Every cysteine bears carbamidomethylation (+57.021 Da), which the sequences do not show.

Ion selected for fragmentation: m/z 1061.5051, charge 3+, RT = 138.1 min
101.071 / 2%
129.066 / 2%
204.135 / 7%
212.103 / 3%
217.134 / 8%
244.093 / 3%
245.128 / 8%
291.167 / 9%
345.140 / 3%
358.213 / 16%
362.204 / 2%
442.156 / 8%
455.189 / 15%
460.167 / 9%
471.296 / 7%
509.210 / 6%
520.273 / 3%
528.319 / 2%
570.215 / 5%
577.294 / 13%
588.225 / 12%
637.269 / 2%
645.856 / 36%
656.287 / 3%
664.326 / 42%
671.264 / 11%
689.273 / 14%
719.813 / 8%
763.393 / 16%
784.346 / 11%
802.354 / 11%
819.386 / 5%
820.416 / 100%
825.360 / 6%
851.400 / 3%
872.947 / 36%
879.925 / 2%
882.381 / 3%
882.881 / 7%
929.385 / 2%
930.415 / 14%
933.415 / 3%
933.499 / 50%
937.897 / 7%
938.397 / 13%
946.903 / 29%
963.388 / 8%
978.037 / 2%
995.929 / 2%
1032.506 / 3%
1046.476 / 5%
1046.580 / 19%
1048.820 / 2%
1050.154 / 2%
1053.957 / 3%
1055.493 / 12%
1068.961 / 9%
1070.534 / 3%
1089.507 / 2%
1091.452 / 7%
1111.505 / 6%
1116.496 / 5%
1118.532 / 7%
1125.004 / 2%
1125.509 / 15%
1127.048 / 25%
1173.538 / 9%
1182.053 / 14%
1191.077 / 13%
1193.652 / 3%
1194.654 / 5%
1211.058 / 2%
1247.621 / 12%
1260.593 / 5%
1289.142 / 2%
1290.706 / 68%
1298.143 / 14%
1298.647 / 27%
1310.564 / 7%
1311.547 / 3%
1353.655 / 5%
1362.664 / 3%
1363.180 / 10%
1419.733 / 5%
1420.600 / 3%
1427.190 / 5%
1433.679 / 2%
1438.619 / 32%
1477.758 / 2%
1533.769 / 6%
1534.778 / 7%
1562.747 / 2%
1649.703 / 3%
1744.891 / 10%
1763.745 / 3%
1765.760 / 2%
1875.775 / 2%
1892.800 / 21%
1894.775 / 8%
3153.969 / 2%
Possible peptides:
1. AGDSEQTLQNHQ(+0.98)QPNGGEPFLIGVSGGTASGK: 0.50
2. AGDSEQTLQN(+0.98)HQQPNGGEPFLIGVSGGTASGK: 0.45
The site of the modification is ambiguous.
Source protein: Uridine-cytidine kinase 2 (UCK2, Q9BZX2)
Residues: 2-33
Species: Homo sapiens
Marked peaks under the best match: {"y10": 820.416, "y14": 1290.706, "y11": 933.499, "y8": 664.326, "y14²⁺": 645.856, "y19²⁺": 872.947, "b13": 1438.619, "b18²⁺": 946.903, "y26²⁺ M+1": 1298.647, "y23²⁺": 1127.048, "b18": 1892.800, "y12": 1046.580, "internal PFL": 358.213, "y9": 763.393, "internal PNGGE": 455.189, "b21²⁺": 1125.509, "y26²⁺": 1298.143, "b7": 689.273, "b22²⁺": 1182.053, "b9": 930.415, "y7": 577.294, "y24²⁺": 1191.077, "b18-NH3²⁺": 938.397, "b6": 588.225, "precursor-H2O³⁺": 1055.493, "y25²⁺": 1247.621, "b8-H2O": 784.346, "b7-H2O": 671.264, "b8": 802.354, "y19": 1744.891, "y3": 291.167, "b22-NH3²⁺": 1173.538, "b5": 460.167, "b20²⁺": 1068.961, "b5-H2O": 442.156, "b13²⁺": 719.813, "internal PF-CO": 217.134, "internal PF": 245.128, "b18-H2O²⁺": 937.897, "y2": 204.135, "b12": 1310.564, "y23-NH3²⁺": 1118.532, "internal PFLI": 471.296, "b15²⁺": 825.360, "internal QNHQ(+0.98)": 509.210, "y27-NH3²⁺": 1353.655, "b6-H2O": 570.215, "b21-H2O²⁺": 1116.496, "b15": 1649.703, "internal PN": 212.103, "y13": 1193.652, "internal SEQ": 345.140, "b17²⁺": 882.381, "b13-H2O": 1420.600, "y6": 520.273, "b3": 244.093, "b17": 1763.745, "b2": 129.066, "y26-H2O²⁺": 1289.142, "internal PFLIG": 528.319, "a2": 101.071, "y4": 362.204, "b18-NH3": 1875.775}

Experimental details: Species: Homo sapiens. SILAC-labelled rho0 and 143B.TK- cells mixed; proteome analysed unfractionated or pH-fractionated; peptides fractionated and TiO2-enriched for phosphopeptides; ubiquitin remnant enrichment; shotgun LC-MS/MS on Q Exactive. Experimental condition: material: cells; strain: 143B.TK- and its rho0 derivative (mixed); method: SILAC labelling, Q Exactive; silac mix: rho0 cells versus parental 143B.TK- cells. The protease used was trypsin. Fragmentation | HCD.